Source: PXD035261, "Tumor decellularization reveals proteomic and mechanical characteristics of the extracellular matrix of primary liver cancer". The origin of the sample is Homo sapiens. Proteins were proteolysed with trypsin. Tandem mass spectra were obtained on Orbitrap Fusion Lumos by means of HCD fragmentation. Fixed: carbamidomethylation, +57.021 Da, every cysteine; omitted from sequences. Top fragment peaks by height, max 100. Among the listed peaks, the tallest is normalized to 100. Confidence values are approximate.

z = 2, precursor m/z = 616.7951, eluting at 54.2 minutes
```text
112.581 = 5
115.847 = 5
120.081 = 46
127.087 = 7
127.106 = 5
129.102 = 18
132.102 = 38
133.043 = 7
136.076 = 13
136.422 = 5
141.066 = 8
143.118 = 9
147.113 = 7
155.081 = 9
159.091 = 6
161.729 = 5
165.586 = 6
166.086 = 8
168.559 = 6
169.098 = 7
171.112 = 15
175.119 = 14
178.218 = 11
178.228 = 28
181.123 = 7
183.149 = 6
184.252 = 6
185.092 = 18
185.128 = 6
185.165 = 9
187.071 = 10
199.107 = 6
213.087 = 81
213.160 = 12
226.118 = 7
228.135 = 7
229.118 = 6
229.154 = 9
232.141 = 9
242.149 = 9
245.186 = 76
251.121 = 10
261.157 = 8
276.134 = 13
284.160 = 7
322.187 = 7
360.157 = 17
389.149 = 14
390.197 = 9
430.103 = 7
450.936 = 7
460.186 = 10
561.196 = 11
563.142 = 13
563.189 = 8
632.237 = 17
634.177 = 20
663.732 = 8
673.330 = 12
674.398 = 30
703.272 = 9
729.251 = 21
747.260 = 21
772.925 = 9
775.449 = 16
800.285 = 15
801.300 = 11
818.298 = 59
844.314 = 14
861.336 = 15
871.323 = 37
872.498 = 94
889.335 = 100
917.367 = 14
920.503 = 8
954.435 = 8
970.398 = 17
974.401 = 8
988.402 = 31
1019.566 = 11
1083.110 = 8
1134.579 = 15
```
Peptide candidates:
- ADGDCDLAAVIL (confidence 99%)
Elemental formula: C51H85N13O20S | Monoisotopic mass: 1231.5755 Da | Bonds covered: 7 of 11 | From protein: C-C motif chemokine 28 (CCL28, Q9NRJ3) | Species: Homo sapiens | Measured neutral mass: 1231.576 Da | Specificity: one end was not made by the enzyme | Order not fixed by the main ion series: A1-D2, G3-D6
What each peak is: {"132.102": "y1", "133.043": "imm C(cam)", "187.071": "b2", "242.149": "int AAV", "245.186": "y2", "389.149": "int CDL", "460.186": "int CDLA", "634.177": "b6", "729.251": "b7-H2O", "747.260": "b7", "800.285": "b8-H2O", "818.298": "b8", "861.336": "a9", "871.323": "b9-H2O", "889.335": "b9", "970.398": "b10-H2O", "988.402": "b10"}